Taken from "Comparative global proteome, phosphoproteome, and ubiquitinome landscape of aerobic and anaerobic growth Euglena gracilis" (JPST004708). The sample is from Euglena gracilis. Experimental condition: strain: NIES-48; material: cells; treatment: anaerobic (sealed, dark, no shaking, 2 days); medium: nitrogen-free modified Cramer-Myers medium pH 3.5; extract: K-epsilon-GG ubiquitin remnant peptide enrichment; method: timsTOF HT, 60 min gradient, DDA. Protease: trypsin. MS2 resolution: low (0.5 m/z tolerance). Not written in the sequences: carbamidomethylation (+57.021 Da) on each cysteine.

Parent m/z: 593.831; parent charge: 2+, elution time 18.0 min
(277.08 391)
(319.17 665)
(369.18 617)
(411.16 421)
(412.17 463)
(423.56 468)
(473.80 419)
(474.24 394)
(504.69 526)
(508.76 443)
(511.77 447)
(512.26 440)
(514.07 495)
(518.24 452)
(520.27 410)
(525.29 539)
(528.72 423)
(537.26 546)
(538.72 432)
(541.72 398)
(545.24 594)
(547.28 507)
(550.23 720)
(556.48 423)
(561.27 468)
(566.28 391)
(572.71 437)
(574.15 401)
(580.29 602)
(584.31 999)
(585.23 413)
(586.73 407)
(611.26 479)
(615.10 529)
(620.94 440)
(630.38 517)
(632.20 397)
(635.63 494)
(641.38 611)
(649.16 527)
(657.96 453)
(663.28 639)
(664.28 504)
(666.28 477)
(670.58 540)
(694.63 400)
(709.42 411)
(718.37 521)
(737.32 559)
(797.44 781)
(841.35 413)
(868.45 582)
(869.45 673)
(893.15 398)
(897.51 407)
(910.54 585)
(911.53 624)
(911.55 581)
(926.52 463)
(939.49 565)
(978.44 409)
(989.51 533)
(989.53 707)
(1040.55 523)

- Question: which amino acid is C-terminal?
  Lysine, i.e. K.

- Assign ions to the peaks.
  y3 319.17; y6 584.31; y9 910.54; b2 277.08; b8 868.45; b9 939.49; b10 1040.55; y8 or b7 797.44; y6 isotope 585.23

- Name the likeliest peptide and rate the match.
  FELGRPPAATK (secure, 99%)